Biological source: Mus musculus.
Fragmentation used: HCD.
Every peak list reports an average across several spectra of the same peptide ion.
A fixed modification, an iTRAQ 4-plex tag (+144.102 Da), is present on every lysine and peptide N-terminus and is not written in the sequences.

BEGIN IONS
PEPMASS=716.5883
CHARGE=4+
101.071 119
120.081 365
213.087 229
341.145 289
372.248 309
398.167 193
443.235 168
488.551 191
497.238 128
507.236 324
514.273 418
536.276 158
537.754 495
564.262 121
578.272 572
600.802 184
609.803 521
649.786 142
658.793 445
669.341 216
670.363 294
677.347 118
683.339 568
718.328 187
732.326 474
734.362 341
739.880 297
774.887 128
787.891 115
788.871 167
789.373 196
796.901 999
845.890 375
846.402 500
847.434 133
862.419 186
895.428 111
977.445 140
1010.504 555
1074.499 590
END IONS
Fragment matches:
507.236 y4
578.272 y5 +A
677.347 y6 +V
734.362 y7 +G
977.445 y9 +DQ
1074.499 y10 +P
537.754 y10^2+
372.248 b2 +AR
658.793 b10^2+
732.326 b11^2+ +F
488.551 b11^3+
788.871 b12^2+ +L
845.890 b13^2+ +N
564.262 b13^3+
895.428 b14^2+ +V
443.235 y4-CH4SO
514.273 y5-CH4SO
670.363 y7-CH4SO
1010.504 y10-CH4SO
609.803 b10-H3PO4^2+
649.786 b10-H2O^2+
683.339 b11-H3PO4^2+
739.880 b12-H3PO4^2+
796.901 b13-H3PO4^2+
213.087 int. PD
341.145 int. PDQ
398.167 int. PDQG
497.238 int. PDQGV
101.071 Imm-Q
120.081 Imm-F
789.373 b12^2+ iso1
846.402 b13^2+ iso1
Leading candidate: ARPPS[Phospho]EHSTEFLNVPDQGVAGM[Oxidation]QR
Est. probability: 60%
Close rivals: ARPPSEHS[Phospho]TEFLNVPDQGVAGM[Oxidation]QR (prob. 30%); ARPPSEHST[Phospho]EFLNVPDQGVAGM[Oxidation]QR (prob. 10%)
The site of the modification is ambiguous.
Protein's organism: Mus musculus